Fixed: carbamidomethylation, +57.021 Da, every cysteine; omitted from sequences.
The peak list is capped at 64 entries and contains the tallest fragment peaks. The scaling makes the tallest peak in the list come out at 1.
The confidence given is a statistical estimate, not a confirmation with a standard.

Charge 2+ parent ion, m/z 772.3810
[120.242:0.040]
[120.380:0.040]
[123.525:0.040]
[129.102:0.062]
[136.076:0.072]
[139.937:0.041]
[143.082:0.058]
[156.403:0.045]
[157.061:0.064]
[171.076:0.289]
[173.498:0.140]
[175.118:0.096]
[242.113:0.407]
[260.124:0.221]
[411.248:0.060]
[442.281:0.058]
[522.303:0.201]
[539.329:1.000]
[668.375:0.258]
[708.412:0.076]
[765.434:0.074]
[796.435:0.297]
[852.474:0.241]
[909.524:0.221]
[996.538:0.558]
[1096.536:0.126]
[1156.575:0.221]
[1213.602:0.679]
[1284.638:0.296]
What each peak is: 175.118 -> y1+ +R, 442.281 -> y4+ +GPL, 539.329 -> y5+ +P, 668.375 -> y6+ +E, 796.435 -> y7+ +Q, 909.524 -> y8+ +L, 996.538 -> y9+ +S, 1156.575 -> y10+ +C, 1213.602 -> y11+ +G, 1284.638 -> y12+ +A, 260.124 -> b3+ +TSA, 522.303 -> y5-NH3+, 171.076 -> b2-H2O+, 242.113 -> b3-H2O+, 143.082 -> AA internal
Peptide candidates:
- TSAAGCSLQEPGPLR 0.99
PTMs: only the fixed ones; Molecular formula: C63H106N20O23S; From protein: Protein Shroom3 (SHROOM3, Q8TF72); Location: 1099-1113; Protein's organism: Homo sapiens; Order taken from the database: T1-A3, G12-L14

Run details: The analysed material came from Homo sapiens. Conditions of this sample: strain: HCA2-hTert; material: primary fibroblasts; genotype: ATG5 knockout; treatment: heavy SILAC labeling (13C6 Arg, 13C6 Lys); time: 0 days of labeling; medium: SILAC MEM with 15% dialyzed FBS; setting: confluent quiescent culture. Which fragmentation method? HCD.